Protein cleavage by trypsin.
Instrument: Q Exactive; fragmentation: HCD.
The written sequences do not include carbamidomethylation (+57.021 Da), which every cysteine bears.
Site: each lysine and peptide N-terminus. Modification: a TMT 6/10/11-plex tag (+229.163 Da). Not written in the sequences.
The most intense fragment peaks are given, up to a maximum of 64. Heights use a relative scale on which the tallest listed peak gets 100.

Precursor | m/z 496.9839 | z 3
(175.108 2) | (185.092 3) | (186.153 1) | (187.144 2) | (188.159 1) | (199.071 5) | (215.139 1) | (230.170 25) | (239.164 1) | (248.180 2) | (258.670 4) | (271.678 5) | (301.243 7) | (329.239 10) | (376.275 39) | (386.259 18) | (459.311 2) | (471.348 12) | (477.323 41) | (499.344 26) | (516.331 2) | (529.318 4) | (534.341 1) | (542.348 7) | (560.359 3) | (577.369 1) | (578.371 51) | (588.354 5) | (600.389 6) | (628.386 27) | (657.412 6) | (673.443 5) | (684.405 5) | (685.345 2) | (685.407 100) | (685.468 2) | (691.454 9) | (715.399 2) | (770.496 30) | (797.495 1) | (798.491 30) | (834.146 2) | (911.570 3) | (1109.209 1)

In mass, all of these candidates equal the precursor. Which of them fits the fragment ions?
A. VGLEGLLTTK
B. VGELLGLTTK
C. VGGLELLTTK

Answer: A
Matches (b and y ions) = 12 for A, 10 for B and 10 for C.

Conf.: very strong, 99%
Peak labels: {"y1": 376.28, "y2": 477.32, "y2(2+)": 239.16, "y3": 578.37, "y4": 691.45, "b1": 329.24, "b2": 386.26, "b3": 499.34, "b4": 628.39, "b5": 685.41, "b6": 798.49, "b7": 911.57, "y2-18": 459.31, "y3-18": 560.36, "y4-18": 673.44, "a1": 301.24, "a3": 471.35, "a4": 600.39, "a5": 657.41, "a6": 770.50, "int(LT-28)": 187.14, "int(LT)": 215.14, "whole tag": 230.17}